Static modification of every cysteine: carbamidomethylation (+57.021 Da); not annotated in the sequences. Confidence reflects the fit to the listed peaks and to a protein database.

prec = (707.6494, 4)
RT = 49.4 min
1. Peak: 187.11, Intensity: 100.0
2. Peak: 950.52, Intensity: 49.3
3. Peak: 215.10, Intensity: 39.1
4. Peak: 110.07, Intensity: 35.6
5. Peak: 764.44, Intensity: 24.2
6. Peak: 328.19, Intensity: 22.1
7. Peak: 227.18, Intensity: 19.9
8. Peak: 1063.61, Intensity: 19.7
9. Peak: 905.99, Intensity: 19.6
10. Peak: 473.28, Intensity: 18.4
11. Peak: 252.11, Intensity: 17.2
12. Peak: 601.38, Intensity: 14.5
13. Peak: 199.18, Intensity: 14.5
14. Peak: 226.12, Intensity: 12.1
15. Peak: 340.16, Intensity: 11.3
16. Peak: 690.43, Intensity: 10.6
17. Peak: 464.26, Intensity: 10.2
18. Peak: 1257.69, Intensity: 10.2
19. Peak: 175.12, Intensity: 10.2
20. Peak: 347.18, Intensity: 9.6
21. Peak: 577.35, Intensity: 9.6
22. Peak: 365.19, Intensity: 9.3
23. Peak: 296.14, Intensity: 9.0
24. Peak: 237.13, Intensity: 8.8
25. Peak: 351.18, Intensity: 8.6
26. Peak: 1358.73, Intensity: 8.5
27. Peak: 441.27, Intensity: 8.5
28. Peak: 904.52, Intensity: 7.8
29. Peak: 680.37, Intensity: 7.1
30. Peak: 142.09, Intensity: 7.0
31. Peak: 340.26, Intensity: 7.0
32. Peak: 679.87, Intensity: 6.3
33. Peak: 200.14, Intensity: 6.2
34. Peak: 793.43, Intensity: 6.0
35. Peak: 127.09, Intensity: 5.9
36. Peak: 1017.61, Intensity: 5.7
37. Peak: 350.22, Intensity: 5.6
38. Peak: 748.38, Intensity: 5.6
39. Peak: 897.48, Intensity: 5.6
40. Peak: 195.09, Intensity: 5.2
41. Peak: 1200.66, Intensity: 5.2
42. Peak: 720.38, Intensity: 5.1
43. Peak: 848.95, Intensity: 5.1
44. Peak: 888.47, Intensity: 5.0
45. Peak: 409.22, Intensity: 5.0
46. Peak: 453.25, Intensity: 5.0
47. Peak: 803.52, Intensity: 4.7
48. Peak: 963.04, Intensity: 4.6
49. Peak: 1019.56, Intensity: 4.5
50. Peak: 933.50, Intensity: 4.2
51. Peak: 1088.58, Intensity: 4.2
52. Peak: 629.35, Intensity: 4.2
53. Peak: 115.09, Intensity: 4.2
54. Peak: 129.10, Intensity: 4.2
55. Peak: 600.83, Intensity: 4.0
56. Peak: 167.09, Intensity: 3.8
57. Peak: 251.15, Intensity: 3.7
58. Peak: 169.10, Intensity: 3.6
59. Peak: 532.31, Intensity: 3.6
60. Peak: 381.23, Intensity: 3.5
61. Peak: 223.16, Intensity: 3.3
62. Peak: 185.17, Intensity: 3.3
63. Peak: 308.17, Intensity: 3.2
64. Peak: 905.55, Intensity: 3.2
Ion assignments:
110.07  Imm-H
167.09  internal-GH-CO
175.12  y1
187.11  a2
195.09  internal-GH
199.18  internal-LL-CO
215.10  b2
223.16  internal-HI-CO
226.12  internal-PQ
227.18  internal-LL
237.13  internal-VH
251.15  internal-HI
252.11  internal-HN
296.14  internal-TGH
308.17  internal-GHI
328.19  b3
340.16  internal-PQN
340.26  internal-LLL
350.22  internal-LVH
351.18  internal-VHN
365.19  internal-HNL
409.22  internal-LTGH
441.27  b4
453.25  internal-NLPQ
464.26  internal-LVHN
473.28  y4
600.83  y9++
601.38  y5
629.35  y10++
679.87  y11++
680.37  y11++ isotope
764.44  y6
793.43  y13++
848.95  y14-NH3++
897.48  y15-NH3++
904.52  b8
905.99  y15++
933.50  y7-NH3
950.52  y7
1017.61  b9
1019.56  y17++
1063.61  y8
1200.66  y9
1257.69  y10
1358.73  y11
Sequence: DVLLLVHNLPQNLTGHIWYKGQIR [0.99]
Modified residues: none
Calculated mass: 2826.5657 Da
Precursor error: +1.0 ppm
Observed mass: 2826.568 Da
Order taken from the database: D1-V2, L5-H7, P10-Q11, N12-L13, G21-I23

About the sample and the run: The sample: run type: standard. Fragmentation | HCD. Material: synthetic peptides.